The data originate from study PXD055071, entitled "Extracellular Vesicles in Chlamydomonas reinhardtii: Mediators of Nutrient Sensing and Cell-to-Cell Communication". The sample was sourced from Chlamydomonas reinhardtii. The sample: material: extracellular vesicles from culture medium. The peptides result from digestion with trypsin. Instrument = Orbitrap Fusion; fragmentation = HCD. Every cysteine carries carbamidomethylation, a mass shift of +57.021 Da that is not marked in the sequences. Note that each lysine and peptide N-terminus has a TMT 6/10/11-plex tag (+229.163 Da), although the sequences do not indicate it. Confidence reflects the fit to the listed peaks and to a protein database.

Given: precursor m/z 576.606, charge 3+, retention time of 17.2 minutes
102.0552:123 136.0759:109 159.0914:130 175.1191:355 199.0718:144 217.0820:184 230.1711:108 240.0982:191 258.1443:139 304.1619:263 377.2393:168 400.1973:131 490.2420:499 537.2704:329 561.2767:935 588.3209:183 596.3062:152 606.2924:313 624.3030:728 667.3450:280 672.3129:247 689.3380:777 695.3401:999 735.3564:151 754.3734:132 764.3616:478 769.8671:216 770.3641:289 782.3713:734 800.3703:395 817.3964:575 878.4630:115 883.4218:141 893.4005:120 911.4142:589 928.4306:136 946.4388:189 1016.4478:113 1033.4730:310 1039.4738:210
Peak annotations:
175.1191  y1
304.1619  y2
490.2420  y3
561.2767  y4
689.3380  y5
817.3964  y6
946.4388  y7
1033.4730  y8
377.2393  b1
537.2704  b2
624.3030  b3
695.3401  b4
782.3713  b5
911.4142  b6
1039.4738  b7
672.3129  y5-NH3
800.3703  y6-NH3
400.1973  y6-H2O++
928.4306  y7-H2O
1016.4478  y8-NH3
606.2924  b3-H2O
764.3616  b5-H2O
893.4005  b6-H2O
596.3062  a3
667.3450  a4
754.3734  a5
883.4218  a6
199.0718  internal-SE-H2O
217.0820  internal-SE
102.0552  immonium E
159.0914  immonium W
230.1711  tag ion
Peptide: FCSASEQQAWER - 99%
Mods: only the fixed ones
Calculated mass: 1726.7936 Da
Backbone bonds with an ion: 11 of 11
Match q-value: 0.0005
Order taken from the database: none